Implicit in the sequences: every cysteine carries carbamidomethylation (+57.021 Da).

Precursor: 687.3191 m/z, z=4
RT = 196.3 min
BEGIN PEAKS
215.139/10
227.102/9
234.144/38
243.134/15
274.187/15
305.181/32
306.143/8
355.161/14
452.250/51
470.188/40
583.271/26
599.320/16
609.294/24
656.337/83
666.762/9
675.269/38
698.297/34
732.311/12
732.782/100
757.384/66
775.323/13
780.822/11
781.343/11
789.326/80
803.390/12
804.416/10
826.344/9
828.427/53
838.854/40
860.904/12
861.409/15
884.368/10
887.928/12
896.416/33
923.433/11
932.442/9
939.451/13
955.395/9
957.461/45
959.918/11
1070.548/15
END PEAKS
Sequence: DPEQIDWAADGVEIVLEATGFFASK with a calcium ion in place of two protons (+37.947 Da); the site is not settled - 0.90
Explained peaks:
215.139 internal LE-CO
227.102 internal PE
234.144 y2
243.134 internal LE
305.181 y3
306.143 internal TGF
355.161 internal PEQ
452.250 y4
470.188 b4
583.271 b5
599.320 y5
656.337 y6
698.297 b6
757.384 y7
803.390 y15^2
828.427 y8
860.904 y16^2
861.409 y16^2 isotope
884.368 b7
896.416 y17^2
923.433 y18-NH3^2
939.451 y9-H2O
957.461 y9
1070.548 y10

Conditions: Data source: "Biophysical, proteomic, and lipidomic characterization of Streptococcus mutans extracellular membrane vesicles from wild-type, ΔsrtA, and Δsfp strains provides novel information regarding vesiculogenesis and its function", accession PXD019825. The sample under study is from Streptococcus mutans serotype C. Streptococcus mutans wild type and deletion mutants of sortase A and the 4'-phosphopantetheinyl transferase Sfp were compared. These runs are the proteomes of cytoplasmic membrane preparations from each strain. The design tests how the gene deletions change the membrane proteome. Sample conditions: material: cytoplasmic membrane; medium: Terleckyj defined medium; genotype: sfp deletion. The proteins were cleaved with trypsin. Data acquired on Q Exactive HF.